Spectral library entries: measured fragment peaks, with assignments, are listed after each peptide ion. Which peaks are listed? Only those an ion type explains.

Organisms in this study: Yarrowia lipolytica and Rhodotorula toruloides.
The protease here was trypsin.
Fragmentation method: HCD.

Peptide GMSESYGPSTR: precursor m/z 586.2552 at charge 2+
136.07, 73 <Y immonium>
161.07, 221 <a2>
175.12, 105 <y1>
189.07, 133 <b2>
189.09, 124 <int. ST>
217.08, 132 <int. SE>
460.25, 312 <y4>
483.21, 138 <y9-H2O++>
517.27, 801 <y5>
680.34, 464 <y6>
767.37, 999 <y7>
896.41, 282 <y8>
983.44, 728 <y9>
Conf.: 99%

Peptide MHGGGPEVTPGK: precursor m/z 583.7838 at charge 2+
110.07, 56 <H immonium>
129.10, 56 <y1-H2O>
147.11, 84 <y1>
204.13, 60 <y2>
241.11, 84 <a2>
269.11, 842 <b2>
301.19, 826 <y3>
326.13, 85 <b3>
402.23, 176 <y4>
440.17, 44 <b5>
518.26, 627 <y11++>
574.77, 125 <prec-H2O++>
666.27, 101 <b7>
727.39, 80 <y7>
737.33, 55 <a8>
765.34, 132 <b8>
841.44, 150 <y9>
848.37, 216 <b9-H2O>
866.38, 282 <b9>
898.46, 999 <y10>
Conf.: 99%